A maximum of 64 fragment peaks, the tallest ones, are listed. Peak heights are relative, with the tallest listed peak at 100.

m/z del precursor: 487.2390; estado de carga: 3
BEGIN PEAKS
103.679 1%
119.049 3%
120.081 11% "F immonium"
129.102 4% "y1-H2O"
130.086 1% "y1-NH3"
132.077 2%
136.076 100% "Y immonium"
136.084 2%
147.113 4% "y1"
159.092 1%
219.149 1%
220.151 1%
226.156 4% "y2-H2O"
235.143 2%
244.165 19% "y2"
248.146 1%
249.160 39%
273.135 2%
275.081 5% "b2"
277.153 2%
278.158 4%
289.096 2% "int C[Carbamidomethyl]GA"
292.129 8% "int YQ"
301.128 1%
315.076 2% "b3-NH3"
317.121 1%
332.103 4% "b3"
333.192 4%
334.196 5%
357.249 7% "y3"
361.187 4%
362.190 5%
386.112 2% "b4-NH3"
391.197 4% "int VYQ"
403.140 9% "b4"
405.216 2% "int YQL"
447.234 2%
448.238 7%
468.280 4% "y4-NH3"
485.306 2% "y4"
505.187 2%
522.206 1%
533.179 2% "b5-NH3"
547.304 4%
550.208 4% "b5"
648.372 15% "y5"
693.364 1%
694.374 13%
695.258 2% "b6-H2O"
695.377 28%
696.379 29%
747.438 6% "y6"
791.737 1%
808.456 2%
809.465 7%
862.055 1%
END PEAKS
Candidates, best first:
  NC[Carbamidomethyl]GAFYVYQLPK 0.99
Theoretical neutral mass: 1458.6966 Da | Precursor error: -1.0 ppm | Matched intensity: 55% | Bonds covered: 10 of 11 | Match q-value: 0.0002 | Neutral mass: 1458.695 Da

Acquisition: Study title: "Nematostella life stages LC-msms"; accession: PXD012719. Derived from Nematostella vectensis. Protein digestion was performed with trypsin. The fragmentation method was HCD, and the measurements were made on Q Exactive.